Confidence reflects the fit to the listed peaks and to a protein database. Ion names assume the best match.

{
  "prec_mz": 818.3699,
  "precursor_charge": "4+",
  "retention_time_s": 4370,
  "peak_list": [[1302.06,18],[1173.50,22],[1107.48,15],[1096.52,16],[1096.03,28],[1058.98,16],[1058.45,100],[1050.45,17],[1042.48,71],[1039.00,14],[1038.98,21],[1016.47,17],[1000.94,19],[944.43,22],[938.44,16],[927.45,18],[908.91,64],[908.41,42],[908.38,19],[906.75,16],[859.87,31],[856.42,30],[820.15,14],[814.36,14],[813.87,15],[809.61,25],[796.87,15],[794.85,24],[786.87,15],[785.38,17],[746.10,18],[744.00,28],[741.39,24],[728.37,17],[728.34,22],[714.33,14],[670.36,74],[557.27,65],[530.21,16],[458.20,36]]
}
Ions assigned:
908.41,y15++
1000.94,y17++
1058.45,y18++
458.20,b4+
557.27,b5+
670.36,b6+
741.39,b7+
856.42,b8+
927.45,b9+
1042.48,b10+
813.87,precursor-H2O++++
908.91,y15++ isotope
First choice: SPC(cam)IVLADADLDNAVEFAHHGVFYHQGQC(cam)
Confidence: 90%
PTMs: carbamidomethylation on C3 and carbamidomethylation on C29
Matched intensity: 51%
Bonds covered: 10 of 28
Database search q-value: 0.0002
Protein match: Aldehyde dehydrogenase 1A1 (ALDH1A1, P00352)
Taxon: Homo sapiens
Stretches of unproven order: S1-I4, N13-A14, V15-C29

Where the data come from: Sample species: Homo sapiens. Sample conditions: material: esophagogastric junction tissue. Digested with trypsin. The mass spectrometer was autoflex.